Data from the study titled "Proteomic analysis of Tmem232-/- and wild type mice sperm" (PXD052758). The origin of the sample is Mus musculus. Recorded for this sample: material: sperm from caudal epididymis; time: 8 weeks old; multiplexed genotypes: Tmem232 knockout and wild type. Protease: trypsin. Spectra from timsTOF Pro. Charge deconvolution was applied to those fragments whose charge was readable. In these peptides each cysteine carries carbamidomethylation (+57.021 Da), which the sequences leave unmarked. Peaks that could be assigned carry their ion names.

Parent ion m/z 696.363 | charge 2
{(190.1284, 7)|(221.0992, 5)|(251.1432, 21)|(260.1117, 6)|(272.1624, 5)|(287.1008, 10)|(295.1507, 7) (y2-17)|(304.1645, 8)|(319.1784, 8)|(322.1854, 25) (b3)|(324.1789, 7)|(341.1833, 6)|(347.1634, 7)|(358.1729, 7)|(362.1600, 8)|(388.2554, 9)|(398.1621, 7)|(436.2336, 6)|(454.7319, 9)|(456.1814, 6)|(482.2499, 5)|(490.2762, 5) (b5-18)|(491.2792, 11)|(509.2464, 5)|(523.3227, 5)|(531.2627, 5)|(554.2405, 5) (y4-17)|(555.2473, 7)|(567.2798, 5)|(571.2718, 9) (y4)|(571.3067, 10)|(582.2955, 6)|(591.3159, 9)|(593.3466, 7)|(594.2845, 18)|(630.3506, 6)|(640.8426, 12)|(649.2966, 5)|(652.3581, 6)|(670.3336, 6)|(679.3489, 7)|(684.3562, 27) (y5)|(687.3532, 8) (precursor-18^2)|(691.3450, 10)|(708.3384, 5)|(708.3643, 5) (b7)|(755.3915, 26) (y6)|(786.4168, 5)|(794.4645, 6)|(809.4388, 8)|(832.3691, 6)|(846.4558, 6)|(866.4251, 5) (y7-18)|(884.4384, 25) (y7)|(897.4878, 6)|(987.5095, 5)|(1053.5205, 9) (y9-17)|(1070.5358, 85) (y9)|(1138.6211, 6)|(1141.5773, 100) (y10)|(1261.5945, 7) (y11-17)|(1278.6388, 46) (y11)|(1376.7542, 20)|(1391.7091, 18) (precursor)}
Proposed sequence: LHASVEALVCHR (near certain)
Modified residues: only the fixed ones
Molecular formula: C59H98N20O17S
Calculated mass: 1390.7140 Da
Bonds covered: 7 of 11
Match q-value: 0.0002
Protein's organism: Mus musculus
Neutral mass: 1390.711 Da
Residues whose order the peaks leave open: S4-V5, V9-R12